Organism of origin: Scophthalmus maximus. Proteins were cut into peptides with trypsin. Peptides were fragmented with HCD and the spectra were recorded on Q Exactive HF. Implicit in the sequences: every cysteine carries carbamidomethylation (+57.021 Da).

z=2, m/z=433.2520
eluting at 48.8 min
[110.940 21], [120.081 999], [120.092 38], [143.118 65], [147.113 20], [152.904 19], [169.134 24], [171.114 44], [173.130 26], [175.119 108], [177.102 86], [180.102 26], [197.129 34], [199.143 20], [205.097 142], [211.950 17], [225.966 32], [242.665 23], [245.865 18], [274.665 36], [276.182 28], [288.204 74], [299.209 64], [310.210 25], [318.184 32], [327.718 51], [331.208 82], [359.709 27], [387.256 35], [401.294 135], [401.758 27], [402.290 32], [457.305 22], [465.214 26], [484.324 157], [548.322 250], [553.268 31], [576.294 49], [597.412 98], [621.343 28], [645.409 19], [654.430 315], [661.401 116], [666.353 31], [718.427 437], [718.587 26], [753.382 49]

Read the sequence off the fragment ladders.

The uncharged mass of the precursor at m/z 433.2520 (2+) is 864.489 Da.

The y ions, taken from the C-terminus, build up from water plus a proton (19.018):
y1 175.119: +156.101 = R
y2 288.204: +113.085 = L/I
y3 401.294: +113.090 = L/I
y4 548.322: +147.028 = M(+15.99)
y5 661.401: +113.079 = L/I
y6 718.427: +57.026 = G
Intact peptide (MH+) less the final y ion: 147.07 = F

From a start of one proton (1.007), the b ions read from the N-terminal end:
b2 205.097: +204.090 = perhaps F + G (order unknown)
b3 318.184: +113.087 = L/I
b4 465.214: +147.030 = M(+15.99)
Remaining mass between the last b ion and MH+ - H2O: 382.27 = an open gap

FGLM(+15.99)ILR is the matched peptide, and its calculated mass is 864.489 Da. These steps cannot tell L from I.

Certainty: very high
Identified fragments: 175.119 (y1) | 288.204 (y2) | 401.294 (y3) | 548.322 (y4) | 274.665 (y4++) | 661.401 (y5) | 331.208 (y5++) | 718.427 (y6) | 205.097 (b2) | 318.184 (b3) | 465.214 (b4) | 484.324 (y4-CH4SO) | 242.665 (y4-CH4SO++) | 597.412 (y5-CH4SO) | 299.209 (y5-CH4SO++) | 654.430 (y6-CH4SO) | 177.102 (a2) | 143.118 (GL-CO internal) | 171.114 (GL internal) | 120.081 (immonium F)